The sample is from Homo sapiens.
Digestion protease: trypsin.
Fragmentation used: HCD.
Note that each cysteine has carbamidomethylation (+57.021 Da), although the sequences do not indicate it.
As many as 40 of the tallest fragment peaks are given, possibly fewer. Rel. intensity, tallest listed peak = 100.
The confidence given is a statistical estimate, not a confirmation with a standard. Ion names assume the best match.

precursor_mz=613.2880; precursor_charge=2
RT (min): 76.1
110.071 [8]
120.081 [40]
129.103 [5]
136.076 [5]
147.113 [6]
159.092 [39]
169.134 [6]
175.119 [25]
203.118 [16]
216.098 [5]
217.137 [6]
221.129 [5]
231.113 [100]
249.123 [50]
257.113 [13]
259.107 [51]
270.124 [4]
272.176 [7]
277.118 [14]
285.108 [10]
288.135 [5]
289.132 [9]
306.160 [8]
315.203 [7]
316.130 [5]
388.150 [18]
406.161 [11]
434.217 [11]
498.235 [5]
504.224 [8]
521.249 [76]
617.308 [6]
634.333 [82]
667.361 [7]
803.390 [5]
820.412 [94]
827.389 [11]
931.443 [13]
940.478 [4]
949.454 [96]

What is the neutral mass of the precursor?
(m/z − 1.00728) × 2 = 1224.561 Da.

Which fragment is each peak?
y1 at 175.119, y2 at 306.160, y3 at 434.217, y4 at 521.249, y5 at 634.333, y6 at 820.412, y7 at 949.454, b2 at 277.118, b3 at 406.161, y2-17 at 289.132, y4-17 at 504.224, y5-17 at 617.308, y6-17 at 803.390, y7-18 at 931.443, b2-18 at 259.107, b3-18 at 388.150, a2 at 249.123, internal SQ at 216.098, internal EW-28 at 288.135, internal EW at 316.130, Imm-F at 120.081, Imm-W at 159.092

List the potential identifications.
(+42.01)-SFEWLSQMR, confident